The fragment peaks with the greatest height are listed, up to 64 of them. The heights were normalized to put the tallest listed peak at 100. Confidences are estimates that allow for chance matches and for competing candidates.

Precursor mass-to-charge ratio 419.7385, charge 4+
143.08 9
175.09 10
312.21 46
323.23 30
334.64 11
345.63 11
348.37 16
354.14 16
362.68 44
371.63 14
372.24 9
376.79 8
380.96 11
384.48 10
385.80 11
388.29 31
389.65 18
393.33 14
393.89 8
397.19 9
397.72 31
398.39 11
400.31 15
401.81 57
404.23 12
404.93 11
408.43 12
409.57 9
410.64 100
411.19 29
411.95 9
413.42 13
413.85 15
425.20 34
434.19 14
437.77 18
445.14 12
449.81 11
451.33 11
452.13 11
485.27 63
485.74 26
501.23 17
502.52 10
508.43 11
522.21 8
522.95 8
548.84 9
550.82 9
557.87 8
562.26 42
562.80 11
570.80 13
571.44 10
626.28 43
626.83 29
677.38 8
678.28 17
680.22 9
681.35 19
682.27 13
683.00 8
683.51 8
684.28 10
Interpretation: (+304.21)-ETVLFLDEIHR
Probability correct: 0.90
Formula: C70[13C]7H123N17[15N]2O22
Measured neutral mass: 1674.925 Da
Fragment annotation:
y1+: 175.09
y2+: 312.21
y3+: 425.20
y9++: 571.44
b1+: 434.19
b7++: 562.26
b8++: 626.28
b9++: 683.00

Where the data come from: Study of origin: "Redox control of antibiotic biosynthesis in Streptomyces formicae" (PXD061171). Taxonomy: Streptomyces formicae. Sample details: material: whole-cell biomass; medium: SFM agar; time: 5 days growth. The protease used was trypsin. Recorded with CID fragmentation (instrument: Orbitrap Eclipse). Fragment m/z values are accurate only to about 0.5.